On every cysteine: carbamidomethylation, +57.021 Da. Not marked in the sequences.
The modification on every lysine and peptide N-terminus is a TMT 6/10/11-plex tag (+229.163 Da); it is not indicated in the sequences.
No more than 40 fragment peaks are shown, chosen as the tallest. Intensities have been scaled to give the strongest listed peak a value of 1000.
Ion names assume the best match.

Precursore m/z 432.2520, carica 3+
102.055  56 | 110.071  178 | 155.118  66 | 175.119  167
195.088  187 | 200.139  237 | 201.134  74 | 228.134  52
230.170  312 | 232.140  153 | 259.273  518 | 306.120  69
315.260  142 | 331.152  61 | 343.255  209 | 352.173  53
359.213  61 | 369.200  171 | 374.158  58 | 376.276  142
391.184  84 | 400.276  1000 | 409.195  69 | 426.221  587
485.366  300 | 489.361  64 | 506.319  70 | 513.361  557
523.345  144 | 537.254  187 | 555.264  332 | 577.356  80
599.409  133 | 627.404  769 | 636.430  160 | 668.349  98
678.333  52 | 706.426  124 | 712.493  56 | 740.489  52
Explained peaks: 102.055 = imm. E | 110.071 = imm. H | 175.119 = y1 | 195.088 = int. GH | 200.139 = int. IN-28 | 228.134 = int. IN | 230.170 = tag ion | 232.140 = y2 | 315.260 = a1 | 343.255 = b1 | 352.173 = y3-17 | 369.200 = y3 | 400.276 = b2 | 409.195 = y4-17 | 426.221 = y4 | 485.366 = a3 | 513.361 = b3 | 537.254 = y5-18 | 555.264 = y5 | 599.409 = a4 | 627.404 = b4 | 668.349 = y6 | 712.493 = a5 | 740.489 = b5
Match: IGINLEGHGR [99%]
Modifications: only the fixed ones | Mass error: -1.1 ppm | Backbone bonds with an ion: 9 of 9 | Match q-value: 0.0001 | Protein: Surfactin synthase subunit 2 (srfAB, Q04747) | Position in protein: 3385-3394 | Species: Bacillus subtilis | Residues whose order the peaks leave open: none

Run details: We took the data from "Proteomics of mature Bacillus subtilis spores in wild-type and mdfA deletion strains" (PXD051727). Material from Bacillus subtilis PY79 was analysed. Experimental condition: strain: PY79; material: mature spores; extract: high pH reversed-phase peptide fraction; fraction: 5. Digestion of the proteins employed trypsin. Data were collected on Orbitrap Fusion.